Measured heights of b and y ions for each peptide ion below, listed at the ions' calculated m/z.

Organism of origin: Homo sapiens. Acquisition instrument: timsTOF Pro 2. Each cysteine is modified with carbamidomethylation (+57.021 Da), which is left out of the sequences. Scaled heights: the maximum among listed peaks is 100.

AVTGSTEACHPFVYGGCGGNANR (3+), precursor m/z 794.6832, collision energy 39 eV
	272.160 (68) b3
	531.263 (36) y5
	562.749 (82) y11++
	588.285 (41) y6
	748.315 (27) y7
	753.339 (42) y14++
	789.356 (71) b15++
	805.337 (38) y8
	833.354 (67) y15++
	862.358 (39) y9
	868.873 (100) y16++
	933.394 (50) y17++
	983.918 (88) y18++
	1025.422 (31) y10
	1027.434 (23) y19++
	1055.945 (54) y20++
	1106.468 (84) y21++
	1111.484 (39) b11
	1124.490 (29) y11
	1368.611 (26) y13

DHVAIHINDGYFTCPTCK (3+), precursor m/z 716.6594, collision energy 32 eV
	253.093 (54) b2
	352.162 (46) b3
	423.199 (79) b4
	450.738 (100) b8++
	457.199 (53) y7++
	505.244 (48) y4
	508.251 (96) b9++
	536.283 (66) b5
	536.762 (84) b10++
	618.294 (78) b11++
	665.275 (37) y5
	673.342 (79) b6
	742.352 (56) b13++
	766.322 (69) y6
	786.426 (75) b7
	822.367 (13) b14++
	898.908 (62) y15++
	913.391 (52) y7
	948.443 (75) y16++
	1015.496 (73) b9
	1076.454 (48) y8
	1133.475 (40) y9
	1362.545 (48) y11

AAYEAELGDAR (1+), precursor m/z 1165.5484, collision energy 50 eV
	361.183 (89) y3
	531.289 (100) y5
	635.267 (47) b6
	731.368 (73) y7
	991.437 (57) b10

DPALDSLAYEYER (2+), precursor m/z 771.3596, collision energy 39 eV
	284.124 (100) b3
	304.162 (39) y2
	397.208 (29) b4
	467.225 (9) y3
	512.235 (15) b5
	596.267 (56) y4
	599.267 (54) b6
	712.351 (46) b7
	759.331 (52) y5
	783.388 (66) b8
	830.368 (46) y6
	943.452 (33) y7
	1030.484 (25) y8
	1145.511 (45) y9
	1258.595 (26) y10
	1329.632 (18) y11

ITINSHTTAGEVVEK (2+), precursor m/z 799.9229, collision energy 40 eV
	442.266 (100) b4
	474.292 (53) y4
	666.357 (63) b6
	767.405 (61) b7
	832.441 (49) y8
	933.489 (74) y9
	1125.553 (62) b11
	1224.622 (30) b12
	1384.707 (41) y13

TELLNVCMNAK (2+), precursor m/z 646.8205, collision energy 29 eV
	218.150 (22) y2
	231.098 (18) b2
	332.193 (21) y3
	344.182 (40) b3
	457.266 (31) b4
	463.233 (35) y4
	571.309 (8) b5
	623.264 (78) y5
	670.377 (12) b6
	722.332 (32) y6
	830.408 (11) b7
	836.375 (100) y7
	949.459 (83) y8
	961.448 (9) b8
	1062.543 (27) y9
	1146.528 (8) b10
	1191.586 (3) y10

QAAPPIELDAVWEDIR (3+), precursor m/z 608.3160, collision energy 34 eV
	288.203 (35) y2
	368.193 (49) b4
	403.230 (45) y3
	409.214 (80) y6++
	465.246 (41) b5
	532.273 (100) y4
	578.330 (84) b6
	707.372 (82) b7
	718.352 (80) y5
	817.420 (78) y6
	888.457 (54) y7
	935.483 (51) b9
	1003.484 (60) y8
	1116.568 (48) y9
	1245.611 (40) y10

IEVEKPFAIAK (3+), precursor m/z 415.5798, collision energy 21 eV
	331.234 (28) y3
	387.747 (37) y7++
	402.271 (36) y4
	452.269 (45) y8++
	457.753 (44) b8++
	501.803 (94) y9++
	549.340 (37) y5
	566.324 (100) y10++
	646.392 (91) y6
	774.487 (60) y7
	903.530 (41) y8
	914.498 (33) b8

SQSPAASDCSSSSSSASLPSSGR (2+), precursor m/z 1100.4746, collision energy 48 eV
	303.130 (23) b3
	400.183 (20) b4
	406.204 (16) y4
	471.220 (17) b5
	503.257 (100) y5
	542.257 (29) b6
	616.341 (37) y6
	629.289 (9) b7
	703.373 (26) y7
	744.316 (13) b8
	774.410 (23) y8
	861.442 (16) y9
	904.346 (15) b9
	948.474 (13) y10
	991.379 (14) b10
	1035.506 (13) y11
	1078.411 (14) b11
	1122.539 (21) y12
	1209.571 (14) y13
	1296.603 (8) y14
	1456.633 (11) y15
	1571.660 (14) y16

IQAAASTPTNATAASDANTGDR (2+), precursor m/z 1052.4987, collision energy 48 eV
	242.150 (44) b2
	313.187 (46) b3
	384.224 (85) b4
	448.215 (29) y4
	455.261 (58) b5
	542.293 (57) b6
	562.258 (67) y5
	633.295 (83) y6
	643.341 (100) b7
	740.394 (12) b8
	748.322 (57) y7
	835.354 (62) y8
	841.441 (49) b9
	906.391 (39) y9
	955.484 (26) b10
	977.428 (60) y10
	1026.521 (20) b11
	1078.476 (41) y11
	1127.569 (15) b12
	1149.513 (27) y12
	1198.606 (25) b13
	1263.556 (17) y13
	1269.643 (26) b14
	1364.604 (13) y14
	1461.656 (38) y15
	1649.736 (34) y17